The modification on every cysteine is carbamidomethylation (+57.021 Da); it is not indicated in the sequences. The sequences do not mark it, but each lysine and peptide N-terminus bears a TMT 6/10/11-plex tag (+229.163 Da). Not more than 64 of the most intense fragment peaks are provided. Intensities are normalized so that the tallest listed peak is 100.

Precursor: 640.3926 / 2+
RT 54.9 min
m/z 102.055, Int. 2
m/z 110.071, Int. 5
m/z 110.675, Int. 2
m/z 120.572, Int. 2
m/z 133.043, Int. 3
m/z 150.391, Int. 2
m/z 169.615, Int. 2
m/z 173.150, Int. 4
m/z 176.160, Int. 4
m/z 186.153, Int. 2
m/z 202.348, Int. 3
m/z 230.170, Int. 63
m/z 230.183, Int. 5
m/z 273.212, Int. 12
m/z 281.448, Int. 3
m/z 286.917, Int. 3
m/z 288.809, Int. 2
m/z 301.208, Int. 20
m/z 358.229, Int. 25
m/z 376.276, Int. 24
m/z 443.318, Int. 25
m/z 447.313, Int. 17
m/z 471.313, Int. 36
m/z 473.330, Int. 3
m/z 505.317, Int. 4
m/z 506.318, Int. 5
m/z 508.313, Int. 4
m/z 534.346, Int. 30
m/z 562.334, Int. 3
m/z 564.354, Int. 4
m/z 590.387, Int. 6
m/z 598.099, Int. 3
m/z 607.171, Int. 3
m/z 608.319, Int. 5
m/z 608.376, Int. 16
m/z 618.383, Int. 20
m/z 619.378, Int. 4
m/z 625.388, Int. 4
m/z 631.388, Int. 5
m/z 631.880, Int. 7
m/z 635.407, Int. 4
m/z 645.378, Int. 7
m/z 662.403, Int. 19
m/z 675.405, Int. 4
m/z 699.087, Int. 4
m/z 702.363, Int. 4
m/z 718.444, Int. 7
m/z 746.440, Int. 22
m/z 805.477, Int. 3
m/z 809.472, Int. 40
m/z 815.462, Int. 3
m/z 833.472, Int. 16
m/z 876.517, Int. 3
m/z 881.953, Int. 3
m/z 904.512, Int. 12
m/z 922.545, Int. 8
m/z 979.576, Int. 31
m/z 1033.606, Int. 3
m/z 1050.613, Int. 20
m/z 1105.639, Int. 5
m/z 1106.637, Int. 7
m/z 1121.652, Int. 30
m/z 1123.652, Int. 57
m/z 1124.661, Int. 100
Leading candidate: AGIFQSAK (very high, 99%)
Elemental formula: C53[13C]8H100N12[15N]2O15 | Mass error: +0.4 ppm | Explained intensity: 56% | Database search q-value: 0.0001 | Observed mass: 1278.771 Da
Peaks accounted for:
376.276,y1
447.313,y2
534.346,y3
662.403,y4
809.472,y5
979.576,y7
301.208,b1
358.229,b2
471.313,b3
618.383,b4
746.440,b5
833.472,b6
904.512,b7
645.378,y4-17
815.462,b6-18
273.212,a1
443.318,a3
590.387,a4
718.444,a5
805.477,a6
876.517,a7
631.388,p-18^2
631.880,p-17^2
230.170,whole tag

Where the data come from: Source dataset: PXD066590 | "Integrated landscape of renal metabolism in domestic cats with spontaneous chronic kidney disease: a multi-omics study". Organism(s): Felis catus. Sample details: material: kidney medulla. Proteolytic enzyme: trypsin. Instrument | Orbitrap Fusion Lumos.